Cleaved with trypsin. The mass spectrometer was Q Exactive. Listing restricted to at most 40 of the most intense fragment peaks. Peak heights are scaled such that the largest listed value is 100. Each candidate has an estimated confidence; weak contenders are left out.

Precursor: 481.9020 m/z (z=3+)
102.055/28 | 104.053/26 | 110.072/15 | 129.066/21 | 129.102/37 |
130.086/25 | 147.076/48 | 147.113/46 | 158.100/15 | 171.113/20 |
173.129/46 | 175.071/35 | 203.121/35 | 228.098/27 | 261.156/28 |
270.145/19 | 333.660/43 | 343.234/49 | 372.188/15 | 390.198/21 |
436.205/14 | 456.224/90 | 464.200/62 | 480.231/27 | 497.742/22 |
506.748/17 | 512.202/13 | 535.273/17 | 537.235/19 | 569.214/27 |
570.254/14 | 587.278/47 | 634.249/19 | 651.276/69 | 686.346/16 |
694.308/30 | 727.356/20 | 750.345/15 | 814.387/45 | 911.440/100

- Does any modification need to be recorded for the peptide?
  Yes, it is modified: carbamidomethylation on C9.

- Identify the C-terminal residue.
  Lysine, i.e. K.

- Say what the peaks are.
  110.07: imm H
129.10: y1-18
130.09: y1-17
147.08: a2
147.11: y1
171.11: int(IG)
175.07: b2
270.15: b3-18
343.23: y3
456.22: y8^2+
497.74: y9-18^2+
506.75: y9^2+
569.21: int(PSC(cam)SH)
727.36: y6
814.39: y7
911.44: y8

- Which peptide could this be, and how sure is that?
  - SSIGSTPSC(cam)SHPVK	99%

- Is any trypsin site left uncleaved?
  Missed sites: 0.

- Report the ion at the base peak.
  The identity of the m/z 911.440 peak is y8: the last 8 residues (PSCSHPVK), charge 1+.

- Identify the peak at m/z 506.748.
  That's y9^2+ at m/z 506.748, in other words the last 9 residues (TPSCSHPVK), charge 2+.

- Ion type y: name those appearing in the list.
  y1, y3, y6, y7, y8 and y9.